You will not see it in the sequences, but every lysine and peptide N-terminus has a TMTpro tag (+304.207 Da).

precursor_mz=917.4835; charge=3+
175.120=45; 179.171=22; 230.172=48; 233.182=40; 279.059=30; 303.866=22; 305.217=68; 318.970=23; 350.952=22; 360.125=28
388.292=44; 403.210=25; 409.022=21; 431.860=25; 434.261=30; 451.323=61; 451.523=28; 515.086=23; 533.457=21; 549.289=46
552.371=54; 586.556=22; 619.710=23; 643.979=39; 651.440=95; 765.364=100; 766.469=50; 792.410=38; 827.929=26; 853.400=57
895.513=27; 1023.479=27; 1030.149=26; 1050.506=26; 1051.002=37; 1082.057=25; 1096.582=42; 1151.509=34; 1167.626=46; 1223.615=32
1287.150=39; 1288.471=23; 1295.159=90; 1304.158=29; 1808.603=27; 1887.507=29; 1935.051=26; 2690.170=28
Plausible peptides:
  EDTDQEEKASNEDVTK - high, 99%
Modified residues: only the fixed ones
Elemental formula: C96[13C]21H191N23[15N]6O45
Error: +7.7 ppm
Matched intensity: 44%
Backbone bonds with an ion: 11 of 15
Source protein: PC4 and SFRS1-interacting protein (Psip1, Q99JF8)
Position in protein: 120-135
Organism: Mus musculus
Residues the ladder does not order: T3-D4, Q5-E7, S10-N11
What each peak is:
b4+ 765.364
y3+ 651.440
cleaved tag 305.217
y1+ 451.323
y2+ 552.371
y4+ 766.469
y8+ 1167.626
b2+ 549.289
y7+ 1096.582
b8++ 792.410
b13++ iso1 1051.002
b7+ 1151.509
b1+ 434.261
y5+ 895.513
b13++ 1050.506
b9++ 827.929

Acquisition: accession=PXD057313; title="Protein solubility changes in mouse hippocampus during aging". The sample comes from Mus musculus. Sample details: run type: fraction series; material: hippocampus; fraction: 10. Digestion was done with trypsin. Instrument and fragmentation method: Orbitrap Exploris 480, HCD.